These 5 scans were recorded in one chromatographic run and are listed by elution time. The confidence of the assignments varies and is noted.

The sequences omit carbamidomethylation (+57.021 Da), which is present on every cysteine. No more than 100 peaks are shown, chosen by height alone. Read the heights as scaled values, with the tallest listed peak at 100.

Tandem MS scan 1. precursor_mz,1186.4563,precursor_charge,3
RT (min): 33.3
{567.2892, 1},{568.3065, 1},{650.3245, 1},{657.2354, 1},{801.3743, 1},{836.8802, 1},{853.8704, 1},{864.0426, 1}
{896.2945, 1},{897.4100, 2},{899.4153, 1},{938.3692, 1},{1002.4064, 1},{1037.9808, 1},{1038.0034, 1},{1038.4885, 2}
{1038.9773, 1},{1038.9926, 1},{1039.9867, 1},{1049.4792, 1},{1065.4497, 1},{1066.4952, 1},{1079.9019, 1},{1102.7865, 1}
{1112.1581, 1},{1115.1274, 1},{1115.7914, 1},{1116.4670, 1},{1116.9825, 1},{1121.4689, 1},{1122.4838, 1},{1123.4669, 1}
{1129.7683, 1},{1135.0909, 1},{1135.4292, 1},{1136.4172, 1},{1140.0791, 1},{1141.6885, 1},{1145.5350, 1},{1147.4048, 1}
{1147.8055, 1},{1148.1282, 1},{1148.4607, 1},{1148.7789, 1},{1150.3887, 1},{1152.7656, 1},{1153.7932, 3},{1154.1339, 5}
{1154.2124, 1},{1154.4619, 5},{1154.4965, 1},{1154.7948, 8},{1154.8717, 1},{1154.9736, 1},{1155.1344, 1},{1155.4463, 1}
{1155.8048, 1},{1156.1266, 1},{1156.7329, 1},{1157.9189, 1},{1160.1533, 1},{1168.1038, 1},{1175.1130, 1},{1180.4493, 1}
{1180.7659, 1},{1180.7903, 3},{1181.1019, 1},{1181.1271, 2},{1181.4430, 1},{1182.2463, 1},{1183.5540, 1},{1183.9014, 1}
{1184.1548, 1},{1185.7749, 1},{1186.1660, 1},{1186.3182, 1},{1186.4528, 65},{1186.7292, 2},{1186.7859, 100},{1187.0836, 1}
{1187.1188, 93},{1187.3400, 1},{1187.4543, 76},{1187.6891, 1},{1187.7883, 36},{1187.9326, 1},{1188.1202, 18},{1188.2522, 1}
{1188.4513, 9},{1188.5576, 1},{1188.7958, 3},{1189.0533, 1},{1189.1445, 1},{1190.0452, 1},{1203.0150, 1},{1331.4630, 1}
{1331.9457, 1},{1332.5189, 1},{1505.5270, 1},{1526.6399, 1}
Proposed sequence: GPTSS(+79.97)PCEEEGDEGEEDRTS(+79.97)DLRDEASSVTR
Certainty: 30%
Could also be: GPTSS(+79.97)PCEEEGDEGEEDRT(+79.97)SDLRDEASSVTR, probability 10%; GPTS(+79.97)SPCEEEGDEGEEDRTS(+79.97)DLRDEASSVTR, probability 5%
The fragments leave the site open.
Interpreted peaks under the best match: 567.2892: y10 2+ | 836.8802: y14 2+ | 896.2945: b8 | 1116.4670: y19 2+ | 1135.0909: y29 3+ | 1135.4292: y29 3+ isotope | 1153.7932: precursor-H3PO4 3+ | 1154.1339: precursor-H3PO4 3+ isotope | 1154.4619: precursor-H3PO4 3+ 2nd isotope | 1154.7948: precursor-H3PO4 3+ 3rd isotope | 1180.4493: precursor-H2O 3+ | 1180.7659: precursor-NH3 3+ | 1180.7903: precursor-H2O 3+ isotope | 1181.1019: precursor-NH3 3+ isotope | 1181.1271: precursor-H2O 3+ 2nd isotope | 1181.4430: precursor-NH3 3+ 2nd isotope | 1186.4528: precursor 3+ | 1186.7859: precursor 3+ isotope | 1187.1188: precursor 3+ 2nd isotope | 1187.4543: precursor 3+ 3rd isotope

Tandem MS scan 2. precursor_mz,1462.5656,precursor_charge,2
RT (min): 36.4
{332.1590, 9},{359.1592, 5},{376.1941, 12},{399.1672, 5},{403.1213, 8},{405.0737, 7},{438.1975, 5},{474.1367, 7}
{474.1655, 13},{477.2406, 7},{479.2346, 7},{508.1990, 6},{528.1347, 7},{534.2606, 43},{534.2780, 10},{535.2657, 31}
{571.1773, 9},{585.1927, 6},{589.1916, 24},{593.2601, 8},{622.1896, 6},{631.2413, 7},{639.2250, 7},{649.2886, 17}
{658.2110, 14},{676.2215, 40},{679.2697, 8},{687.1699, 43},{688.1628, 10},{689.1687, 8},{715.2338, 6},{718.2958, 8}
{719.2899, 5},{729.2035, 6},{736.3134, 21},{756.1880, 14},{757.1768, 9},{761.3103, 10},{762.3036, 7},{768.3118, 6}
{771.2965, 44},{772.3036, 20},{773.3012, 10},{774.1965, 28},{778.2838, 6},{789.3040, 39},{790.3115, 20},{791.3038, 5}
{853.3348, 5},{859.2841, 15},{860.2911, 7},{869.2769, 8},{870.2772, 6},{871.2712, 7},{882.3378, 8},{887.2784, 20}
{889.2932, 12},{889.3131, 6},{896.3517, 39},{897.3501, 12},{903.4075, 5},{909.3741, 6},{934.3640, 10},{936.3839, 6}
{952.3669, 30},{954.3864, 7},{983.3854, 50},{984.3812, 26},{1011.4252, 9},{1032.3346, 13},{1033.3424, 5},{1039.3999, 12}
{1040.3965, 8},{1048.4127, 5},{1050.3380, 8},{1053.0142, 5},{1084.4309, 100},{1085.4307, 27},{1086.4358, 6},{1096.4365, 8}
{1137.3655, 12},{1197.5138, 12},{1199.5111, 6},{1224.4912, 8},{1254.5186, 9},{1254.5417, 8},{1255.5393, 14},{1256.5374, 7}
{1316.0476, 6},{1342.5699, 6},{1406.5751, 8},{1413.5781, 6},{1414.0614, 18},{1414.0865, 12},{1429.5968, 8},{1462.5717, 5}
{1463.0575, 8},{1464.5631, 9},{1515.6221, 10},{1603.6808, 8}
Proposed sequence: ASDS(+79.97)MDSLYSGQSSSSGITSCSDGTSNR
Certainty: 60%
Could also be: AS(+79.97)DSMDSLYSGQSSSSGITSCSDGTSNR, probability 35%
The fragments leave the site open.
Interpreted peaks under the best match: 376.1941: y3 | 474.1655: b5-H3PO4 | 477.2406: y4 | 534.2606: y5 | 535.2657: y5 isotope | 589.1916: b6-H3PO4 | 649.2886: y6 | 676.2215: b7-H3PO4 | 687.1699: b6 | 718.2958: y7-H2O | 719.2899: y7-NH3 | 736.3134: y7 | 756.1880: b7-H2O | 774.1965: b7 | 789.3040: b8-H3PO4 | 790.3115: b8-H3PO4 isotope | 859.2841: a8 | 860.2911: a8 isotope | 869.2769: b8-H2O | 870.2772: b8-H2O isotope | 887.2784: b8 | 896.3517: y8 | 897.3501: y8 isotope | 952.3669: b9-H3PO4 | 983.3854: y9 | 984.3812: y9 isotope | 1032.3346: b9-H2O | 1033.3424: b9-H2O isotope | 1039.3999: b10-H3PO4 | 1040.3965: b10-H3PO4 isotope | 1050.3380: b9 | 1084.4309: y10 | 1085.4307: y10 isotope | 1086.4358: y10 2nd isotope | 1096.4365: b11-H3PO4 | 1137.3655: b10 | 1197.5138: y11 | 1224.4912: b12-H3PO4 | 1254.5417: y12 | 1413.5781: precursor-H3PO4 2+ | 1414.0865: precursor-H3PO4 2+ isotope | 1515.6221: y15

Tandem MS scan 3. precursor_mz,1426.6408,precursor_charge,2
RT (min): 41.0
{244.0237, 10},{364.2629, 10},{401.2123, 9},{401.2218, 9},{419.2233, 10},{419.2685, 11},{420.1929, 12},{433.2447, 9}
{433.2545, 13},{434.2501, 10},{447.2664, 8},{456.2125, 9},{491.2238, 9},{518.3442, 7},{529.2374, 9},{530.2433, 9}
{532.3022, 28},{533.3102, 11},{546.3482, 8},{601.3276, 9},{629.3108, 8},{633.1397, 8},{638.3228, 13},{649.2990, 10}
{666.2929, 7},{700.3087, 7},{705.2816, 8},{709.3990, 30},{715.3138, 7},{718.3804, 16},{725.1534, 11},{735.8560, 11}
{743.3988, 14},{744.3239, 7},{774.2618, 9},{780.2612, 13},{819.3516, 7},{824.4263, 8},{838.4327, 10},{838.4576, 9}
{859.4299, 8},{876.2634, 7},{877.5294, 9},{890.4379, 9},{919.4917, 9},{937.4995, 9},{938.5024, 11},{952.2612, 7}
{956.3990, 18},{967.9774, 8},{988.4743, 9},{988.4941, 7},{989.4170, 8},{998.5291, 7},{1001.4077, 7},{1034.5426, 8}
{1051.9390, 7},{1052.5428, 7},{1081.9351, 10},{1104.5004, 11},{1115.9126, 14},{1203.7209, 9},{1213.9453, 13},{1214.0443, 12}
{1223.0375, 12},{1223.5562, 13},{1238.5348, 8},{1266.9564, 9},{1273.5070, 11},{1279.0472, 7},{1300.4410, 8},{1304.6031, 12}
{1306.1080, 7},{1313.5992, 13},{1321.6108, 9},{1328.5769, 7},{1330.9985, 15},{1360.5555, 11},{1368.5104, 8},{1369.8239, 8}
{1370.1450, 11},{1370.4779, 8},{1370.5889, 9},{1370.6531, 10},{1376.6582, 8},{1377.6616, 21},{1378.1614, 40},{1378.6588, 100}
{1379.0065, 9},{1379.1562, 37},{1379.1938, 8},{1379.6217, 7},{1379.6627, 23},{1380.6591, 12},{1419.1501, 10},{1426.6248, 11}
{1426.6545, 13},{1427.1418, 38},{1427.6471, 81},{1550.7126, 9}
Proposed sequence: LPVHVYEVDEEVDKDEDAAS(+79.97)LGSQK
Certainty: 95%
Interpreted peaks: 401.2123: y4-H2O | 419.2233: y4 | 433.2545: int. PVHV | 447.2664: b4 | 518.3442: a5 | 529.2374: int. HVYE | 532.3022: y5 | 533.3102: y5 isotope | 546.3482: b5 | 601.3276: y6-H3PO4 | 709.3990: b6 | 743.3988: y8-H3PO4 | 838.4576: b7 | 919.4917: b8-H2O | 937.4995: b8 | 956.3990: y9 | 1034.5426: b9-H2O | 1052.5428: b9 | 1223.0375: y22-H3PO4 2+ | 1304.6031: b24-H3PO4 2+ | 1328.5769: y12 | 1377.6616: precursor-H3PO4 2+ | 1378.1614: precursor-H3PO4 2+ isotope | 1378.6588: precursor-H3PO4 2+ 2nd isotope | 1379.1562: precursor-H3PO4 2+ 3rd isotope | 1426.6545: precursor 2+

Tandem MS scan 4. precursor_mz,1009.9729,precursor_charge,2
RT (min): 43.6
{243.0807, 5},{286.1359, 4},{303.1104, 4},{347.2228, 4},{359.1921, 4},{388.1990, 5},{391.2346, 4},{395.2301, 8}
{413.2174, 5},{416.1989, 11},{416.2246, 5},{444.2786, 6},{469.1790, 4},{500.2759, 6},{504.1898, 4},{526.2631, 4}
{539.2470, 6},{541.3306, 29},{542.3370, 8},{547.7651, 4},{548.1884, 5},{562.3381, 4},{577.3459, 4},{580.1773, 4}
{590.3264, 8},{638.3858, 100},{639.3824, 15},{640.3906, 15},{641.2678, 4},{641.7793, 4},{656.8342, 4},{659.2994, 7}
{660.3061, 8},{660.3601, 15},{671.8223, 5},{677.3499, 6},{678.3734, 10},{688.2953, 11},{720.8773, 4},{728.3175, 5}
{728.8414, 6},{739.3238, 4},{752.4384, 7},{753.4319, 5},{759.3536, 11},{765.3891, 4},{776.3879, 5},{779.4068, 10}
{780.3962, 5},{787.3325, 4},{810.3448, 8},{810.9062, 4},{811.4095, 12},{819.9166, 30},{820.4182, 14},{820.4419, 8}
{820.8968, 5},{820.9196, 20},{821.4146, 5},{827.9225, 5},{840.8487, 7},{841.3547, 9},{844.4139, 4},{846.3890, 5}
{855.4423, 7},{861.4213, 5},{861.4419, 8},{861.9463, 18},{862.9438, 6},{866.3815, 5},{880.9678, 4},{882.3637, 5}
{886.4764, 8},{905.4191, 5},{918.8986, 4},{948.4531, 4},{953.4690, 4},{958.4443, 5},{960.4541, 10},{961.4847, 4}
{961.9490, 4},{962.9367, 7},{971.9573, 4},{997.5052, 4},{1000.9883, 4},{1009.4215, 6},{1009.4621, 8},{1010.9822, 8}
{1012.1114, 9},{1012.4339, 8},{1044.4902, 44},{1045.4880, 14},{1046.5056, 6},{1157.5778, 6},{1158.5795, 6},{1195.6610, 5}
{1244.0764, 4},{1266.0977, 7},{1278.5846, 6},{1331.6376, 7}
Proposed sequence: AQT(+79.97)PPISSLPTSPSDEVGR
Certainty: 85%
Could also be: MGNLQNS(+79.97)PVNMNPPPLSK at M+1, probability 5%
More than one sequence is compatible with the scan.
Interpreted peaks under the best match: 286.1359: int. PTS | 590.3264: b6-H3PO4 | 660.3061: a6 | 677.3499: b7-H3PO4 | 688.2953: b6 | 759.3536: y7 | 810.9062: y16-H2O 2+ | 811.4095: y16-NH3 2+ | 819.9166: y16 2+ | 820.4182: y16 2+ isotope | 820.9196: y16 2+ 2nd isotope | 821.4146: y16 2+ 3rd isotope | 846.3890: y8 | 861.4419: y17-H3PO4 2+ | 1044.4902: y10 | 1045.4880: y10 isotope | 1157.5778: y11 | 1158.5795: y11 isotope | 1331.6376: y13

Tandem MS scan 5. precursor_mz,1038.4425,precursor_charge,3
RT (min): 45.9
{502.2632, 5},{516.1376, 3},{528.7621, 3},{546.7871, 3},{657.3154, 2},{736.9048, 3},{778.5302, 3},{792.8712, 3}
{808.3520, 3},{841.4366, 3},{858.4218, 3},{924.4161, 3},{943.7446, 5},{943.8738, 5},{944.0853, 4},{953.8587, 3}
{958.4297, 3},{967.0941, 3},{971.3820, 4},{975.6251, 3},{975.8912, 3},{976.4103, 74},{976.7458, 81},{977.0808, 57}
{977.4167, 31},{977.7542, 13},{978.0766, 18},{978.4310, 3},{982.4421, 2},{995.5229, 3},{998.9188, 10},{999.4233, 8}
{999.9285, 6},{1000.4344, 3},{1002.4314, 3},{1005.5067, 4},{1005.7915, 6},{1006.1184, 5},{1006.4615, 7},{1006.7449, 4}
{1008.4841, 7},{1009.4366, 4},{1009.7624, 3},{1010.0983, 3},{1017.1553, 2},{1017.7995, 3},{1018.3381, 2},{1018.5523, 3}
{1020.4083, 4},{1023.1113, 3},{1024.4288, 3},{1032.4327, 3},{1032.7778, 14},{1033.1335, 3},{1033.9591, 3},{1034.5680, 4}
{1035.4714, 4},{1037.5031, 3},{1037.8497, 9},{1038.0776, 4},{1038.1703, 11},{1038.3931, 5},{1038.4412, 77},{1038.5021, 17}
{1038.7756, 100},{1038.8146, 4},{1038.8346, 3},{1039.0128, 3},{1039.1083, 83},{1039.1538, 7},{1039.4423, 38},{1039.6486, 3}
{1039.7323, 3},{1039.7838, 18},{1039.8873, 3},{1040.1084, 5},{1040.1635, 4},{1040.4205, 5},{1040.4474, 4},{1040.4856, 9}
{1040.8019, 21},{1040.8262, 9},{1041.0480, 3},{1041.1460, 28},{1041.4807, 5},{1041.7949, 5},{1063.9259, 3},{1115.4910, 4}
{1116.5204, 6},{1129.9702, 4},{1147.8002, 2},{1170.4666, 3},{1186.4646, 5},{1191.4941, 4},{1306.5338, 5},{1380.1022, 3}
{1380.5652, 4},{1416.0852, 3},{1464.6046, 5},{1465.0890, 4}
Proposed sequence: SVPAFLQDESDDRETDTASES(+79.97)SYQLSR
Certainty: 15%
Could also be: SVPAFLQDESDDRETDTAS(+79.97)ESSYQLSR, probability 15%; SVPAFLQDESDDRETDTASESS(+79.97)YQLSR, probability 10%; SVPAFLQDESDDRETDTASESSY(+79.97)QLSR, probability 5%
The fragments leave the site open.
Interpreted peaks under the best match: 502.2632: b5 | 858.4218: b8 | 976.4103: y25 3+ | 976.7458: y25 3+ isotope | 977.0808: y25 3+ 2nd isotope | 977.4167: y25 3+ 3rd isotope | 1005.7915: precursor-H3PO4 3+ | 1006.1184: precursor-H3PO4 3+ isotope | 1006.4615: precursor-H3PO4 3+ 2nd isotope | 1009.4366: y26 3+ | 1009.7624: y26 3+ isotope | 1010.0983: y26 3+ 2nd isotope | 1020.4083: y17 2+ | 1024.4288: b19-NH3 2+ | 1032.4327: precursor-H2O 3+ | 1032.7778: precursor-NH3 3+ | 1038.4412: precursor 3+ | 1038.7756: precursor 3+ isotope | 1063.9259: y18 2+ | 1306.5338: y22 2+

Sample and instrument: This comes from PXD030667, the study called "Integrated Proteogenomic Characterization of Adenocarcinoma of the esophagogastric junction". Taxon: Homo sapiens. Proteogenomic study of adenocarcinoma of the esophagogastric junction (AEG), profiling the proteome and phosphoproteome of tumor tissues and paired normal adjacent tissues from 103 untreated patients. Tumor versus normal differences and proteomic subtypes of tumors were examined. Proteolytic enzyme: trypsin. The mass spectrometer used for acquisition was autoflex.